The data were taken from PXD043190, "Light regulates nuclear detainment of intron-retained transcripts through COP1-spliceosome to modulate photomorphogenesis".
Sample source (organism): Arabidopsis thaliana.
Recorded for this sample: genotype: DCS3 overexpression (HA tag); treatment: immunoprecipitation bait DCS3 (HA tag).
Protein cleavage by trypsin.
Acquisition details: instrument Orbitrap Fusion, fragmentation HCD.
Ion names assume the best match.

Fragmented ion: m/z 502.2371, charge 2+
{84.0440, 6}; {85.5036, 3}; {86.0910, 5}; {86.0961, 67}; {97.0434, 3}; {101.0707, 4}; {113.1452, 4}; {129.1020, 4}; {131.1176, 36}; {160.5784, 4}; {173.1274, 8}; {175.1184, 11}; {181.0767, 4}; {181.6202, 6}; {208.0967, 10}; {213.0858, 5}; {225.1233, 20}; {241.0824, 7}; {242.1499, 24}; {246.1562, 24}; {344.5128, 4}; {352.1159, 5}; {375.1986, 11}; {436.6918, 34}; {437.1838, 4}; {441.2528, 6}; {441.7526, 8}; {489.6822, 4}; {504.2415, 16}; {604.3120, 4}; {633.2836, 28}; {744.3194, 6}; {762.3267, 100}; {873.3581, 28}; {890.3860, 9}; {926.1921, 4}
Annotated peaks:
175.1184  y1
246.1562  y2
375.1986  y3
504.2415  y4
633.2836  y5
762.3267  y6
890.3860  y7
242.1499  b2
744.3194  y6-H2O
873.3581  y7-NH3
436.6918  y7-H2O++
437.1838  y7-NH3++
225.1233  b2-NH3
84.0440  Imm-E-H2O
86.0961  Imm-L/I
101.0707  Imm-Q
Candidate: LQEEEEAR (99%)
Calculated mass: 1002.4618 Da
Explained intensity: 75%
Residues the ladder does not order: none